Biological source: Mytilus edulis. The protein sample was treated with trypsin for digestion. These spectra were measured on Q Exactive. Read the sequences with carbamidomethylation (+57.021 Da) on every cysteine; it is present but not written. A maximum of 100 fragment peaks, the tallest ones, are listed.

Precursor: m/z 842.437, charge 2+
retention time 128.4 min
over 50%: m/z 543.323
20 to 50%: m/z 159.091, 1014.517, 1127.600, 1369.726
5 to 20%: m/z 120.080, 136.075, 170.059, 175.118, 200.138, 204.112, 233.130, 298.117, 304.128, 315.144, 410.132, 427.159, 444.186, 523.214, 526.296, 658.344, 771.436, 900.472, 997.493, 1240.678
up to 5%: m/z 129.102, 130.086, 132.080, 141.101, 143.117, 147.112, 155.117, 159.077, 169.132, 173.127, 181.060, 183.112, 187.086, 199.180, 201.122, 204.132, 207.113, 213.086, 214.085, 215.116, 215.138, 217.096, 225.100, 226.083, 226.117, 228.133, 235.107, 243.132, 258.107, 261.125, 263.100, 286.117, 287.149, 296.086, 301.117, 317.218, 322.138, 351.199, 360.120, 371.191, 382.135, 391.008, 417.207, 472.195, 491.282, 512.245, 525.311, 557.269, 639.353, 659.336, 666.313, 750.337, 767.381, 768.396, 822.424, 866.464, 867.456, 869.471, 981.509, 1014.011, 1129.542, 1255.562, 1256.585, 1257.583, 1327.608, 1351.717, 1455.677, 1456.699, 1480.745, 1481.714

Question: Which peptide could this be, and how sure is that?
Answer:
  WQELLNELDPSALR 99%

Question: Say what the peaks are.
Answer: y1 = 175.118, y5 = 543.323, y6 = 658.344, y7 = 771.436, y8 = 900.472, y9 = 1014.517, y10 = 1127.600, y11 = 1240.678, y12 = 1369.726, b2 = 315.144, b3 = 444.186, b4 = 557.269, y5-H2O = 525.311, y5-NH3 = 526.296, y9-NH3 = 997.493, y12-H2O = 1351.717, y13-NH3 = 1480.745, b2-NH3 = 298.117, b3-NH3 = 427.159, a2 = 287.149, internal SA = 159.077, internal LN-CO = 200.138, internal DP = 213.086, internal EL-CO = 215.138, internal LN = 228.133, internal EL = 243.132, internal QE = 258.107, internal QEL = 371.191, W immonium = 159.091

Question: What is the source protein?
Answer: DOCK1 (MEDL_5182, A0A8S3Q4U3), residues 641 to 654.